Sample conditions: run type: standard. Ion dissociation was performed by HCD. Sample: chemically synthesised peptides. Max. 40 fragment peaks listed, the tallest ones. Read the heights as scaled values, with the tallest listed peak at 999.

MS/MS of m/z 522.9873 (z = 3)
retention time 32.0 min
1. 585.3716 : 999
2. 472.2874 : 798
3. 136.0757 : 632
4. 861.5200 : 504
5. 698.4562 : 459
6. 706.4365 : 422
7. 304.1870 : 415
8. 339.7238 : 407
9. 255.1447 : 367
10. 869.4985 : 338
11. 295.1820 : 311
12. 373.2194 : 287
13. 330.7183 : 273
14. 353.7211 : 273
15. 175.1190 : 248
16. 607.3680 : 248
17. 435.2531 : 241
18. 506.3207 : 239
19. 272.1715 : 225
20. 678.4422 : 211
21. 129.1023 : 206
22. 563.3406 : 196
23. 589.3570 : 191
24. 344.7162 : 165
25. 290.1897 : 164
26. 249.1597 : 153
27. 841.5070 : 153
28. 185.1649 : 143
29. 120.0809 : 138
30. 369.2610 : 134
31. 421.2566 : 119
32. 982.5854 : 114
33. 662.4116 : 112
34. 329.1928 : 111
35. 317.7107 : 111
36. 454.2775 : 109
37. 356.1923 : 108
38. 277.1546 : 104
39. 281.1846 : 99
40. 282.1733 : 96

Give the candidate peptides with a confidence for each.
1) IVRHTVYLLVTPR - confident, 99%

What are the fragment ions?
m/z 585.37: y5
m/z 472.29: y4
m/z 136.08: immonium Y
m/z 861.52: y7
m/z 698.46: y6
m/z 706.44: b6
m/z 304.19: b5++
m/z 255.14: y2-NH3
m/z 869.50: b7
m/z 295.18: b5-H2O++
m/z 373.22: y3
m/z 353.72: b6++
m/z 175.12: y1
m/z 607.37: b5
m/z 435.25: b7++
m/z 506.32: b4
m/z 272.17: y2
m/z 678.44: a6
m/z 589.36: b5-H2O
m/z 344.72: b6-H2O++
m/z 249.16: internal YL-CO
m/z 841.51: a7
m/z 185.16: a2
m/z 369.26: b3
m/z 982.59: b8
m/z 454.28: y4-H2O
m/z 356.19: y3-NH3
m/z 277.15: internal YL

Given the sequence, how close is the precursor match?
The expected m/z is 522.9875, making the error -0.3 ppm.

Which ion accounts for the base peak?
Peak at m/z 585.3716, assigned y5: the last 5 residues (LVTPR), charge 1+.

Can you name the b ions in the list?
b3, b4, b5, b6, b7 and b8.